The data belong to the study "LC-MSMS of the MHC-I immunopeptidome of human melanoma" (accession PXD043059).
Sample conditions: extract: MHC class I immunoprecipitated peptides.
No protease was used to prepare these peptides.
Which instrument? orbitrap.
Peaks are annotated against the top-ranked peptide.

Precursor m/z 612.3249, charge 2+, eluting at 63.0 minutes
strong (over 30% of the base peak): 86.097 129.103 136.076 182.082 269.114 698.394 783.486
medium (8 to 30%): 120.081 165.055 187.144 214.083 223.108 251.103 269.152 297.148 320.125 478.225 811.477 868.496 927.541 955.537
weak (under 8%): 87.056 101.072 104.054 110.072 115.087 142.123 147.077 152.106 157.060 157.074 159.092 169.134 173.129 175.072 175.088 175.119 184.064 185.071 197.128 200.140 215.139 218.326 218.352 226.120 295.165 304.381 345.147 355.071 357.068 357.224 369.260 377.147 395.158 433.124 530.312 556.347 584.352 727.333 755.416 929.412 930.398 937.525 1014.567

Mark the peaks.
  86.097 imm(L/I)
  87.056 imm(N)
  136.076 imm(Y)
  147.077 internal SS-CO
  157.060 internal SS-H2O
  173.129 a(2)
  175.072 internal SS
  182.082 y(1)
  251.103 y(2)-H2O
  269.114 y(2)
  357.224 b(3)
  395.158 y(4)-H2O
  584.352 b(5)
  698.394 b(6)
  783.486 a(7)
  811.477 b(7)
  868.496 b(8)
  927.541 a(9)
  937.525 b(9)-H2O
  955.537 b(9)

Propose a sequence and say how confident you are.
SLRNLNIGSSY 99%

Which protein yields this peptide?
Tyrosine-protein phosphatase non-receptor type 21 (PTPN21, Q16825), residues 471 to 481.